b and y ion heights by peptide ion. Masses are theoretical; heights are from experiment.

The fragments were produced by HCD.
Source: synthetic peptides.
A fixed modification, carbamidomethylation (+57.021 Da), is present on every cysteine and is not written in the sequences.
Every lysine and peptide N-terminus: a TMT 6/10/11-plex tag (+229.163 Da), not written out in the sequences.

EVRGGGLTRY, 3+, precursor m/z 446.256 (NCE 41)
785.447 = 50 = b6+
723.378 = 440 = y7+
666.357 = 130 = y6+
614.382 = 20 = b3+
609.336 = 130 = y5+
552.314 = 100 = y4+
500.293 = 170 = b8++
489.778 = 170 = y9++
458.281 = 350 = b2+
449.769 = 140 = b7++
439.230 = 220 = y3+
393.227 = 420 = b6++
364.716 = 30 = b5++
359.213 = 999 = b1+
338.182 = 60 = y2+
307.695 = 110 = b3++
182.081 = 110 = y1+

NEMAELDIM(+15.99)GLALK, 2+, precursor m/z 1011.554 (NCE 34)
1549.853 = 20 = y12+
1462.712 = 40 = b11+
1418.813 = 20 = y11+
1349.628 = 20 = b10+
1347.776 = 30 = y10+
1292.606 = 30 = b9+
1218.733 = 60 = y9+
1145.571 = 210 = b8+
1105.649 = 70 = y8+
1032.487 = 739 = b7+
990.622 = 190 = y7+
917.460 = 260 = b6+
877.538 = 80 = y6+
804.376 = 559 = b5+
730.502 = 290 = y5+
675.333 = 350 = b4+
673.481 = 90 = y4+
604.296 = 410 = b3+
560.397 = 450 = y3+
489.360 = 420 = y2+
473.256 = 529 = b2+
376.276 = 999 = y1+
344.213 = 250 = b1+

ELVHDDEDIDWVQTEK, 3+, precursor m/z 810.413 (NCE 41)
1410.659 = 50 = b10+
1182.548 = 90 = b8+
1134.599 = 20 = y7+
1067.521 = 30 = b7+
1019.572 = 30 = y6+
938.478 = 70 = b6+
833.493 = 110 = y5+
823.451 = 90 = b5+
734.425 = 260 = y4+
708.424 = 140 = b4+
705.833 = 210 = b10++
648.319 = 30 = b9++
606.366 = 340 = y3+
591.777 = 949 = b8++
571.365 = 999 = b3+
534.264 = 250 = b7++
505.318 = 240 = y2+
472.297 = 629 = b2+
469.743 = 629 = b6++
412.229 = 320 = b5++
376.276 = 360 = y1+
359.213 = 310 = b1+
354.716 = 210 = b4++

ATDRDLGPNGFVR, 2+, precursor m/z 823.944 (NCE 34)
974.505 = 166 = y9+
859.478 = 666 = y8+
788.410 = 666 = b5+
746.394 = 500 = y7+
736.888 = 333 = b12++
687.354 = 166 = b11++
673.383 = 333 = b4+
565.807 = 666 = y10++
517.282 = 666 = b3+
301.207 = 166 = b1+
175.119 = 999 = y1+